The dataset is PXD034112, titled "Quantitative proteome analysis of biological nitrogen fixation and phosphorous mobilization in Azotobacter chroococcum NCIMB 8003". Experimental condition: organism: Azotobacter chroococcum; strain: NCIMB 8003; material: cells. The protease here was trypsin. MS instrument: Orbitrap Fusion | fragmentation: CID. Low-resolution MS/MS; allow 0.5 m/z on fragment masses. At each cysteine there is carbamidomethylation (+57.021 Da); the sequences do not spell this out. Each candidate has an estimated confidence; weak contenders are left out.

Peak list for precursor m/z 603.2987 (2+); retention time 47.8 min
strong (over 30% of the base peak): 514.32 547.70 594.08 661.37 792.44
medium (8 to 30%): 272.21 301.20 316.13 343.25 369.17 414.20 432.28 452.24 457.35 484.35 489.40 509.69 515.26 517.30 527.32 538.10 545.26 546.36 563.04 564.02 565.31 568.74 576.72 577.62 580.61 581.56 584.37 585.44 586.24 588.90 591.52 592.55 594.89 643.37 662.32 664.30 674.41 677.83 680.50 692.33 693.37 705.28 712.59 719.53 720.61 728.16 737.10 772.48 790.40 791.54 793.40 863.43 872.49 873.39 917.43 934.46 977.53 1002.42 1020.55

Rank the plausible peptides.
LDGGAMFGNAPR
Match probability: 99%
Alternatives: none

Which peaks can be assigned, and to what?
661.37  y6
514.32  y5
594.08  precursor-H2O++
792.44  y7
662.32  y6 isotope
272.21  y2
692.33  b7
793.40  y7 isotope
545.26  b6
489.40  y10++
977.53  y10
863.43  y8 or b9
343.25  y3 or b4
515.26  y5 isotope
934.46  b10
414.20  b5
457.35  y4
693.37  b7 isotope
432.28  y8++
917.43  b10-NH3

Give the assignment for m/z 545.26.
m/z 545.26 = b6; the first 6 residues (LDGGAM), charge 1+.

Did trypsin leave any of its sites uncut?
Count: 0.

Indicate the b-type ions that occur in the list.
b5, b6, b7 and b10.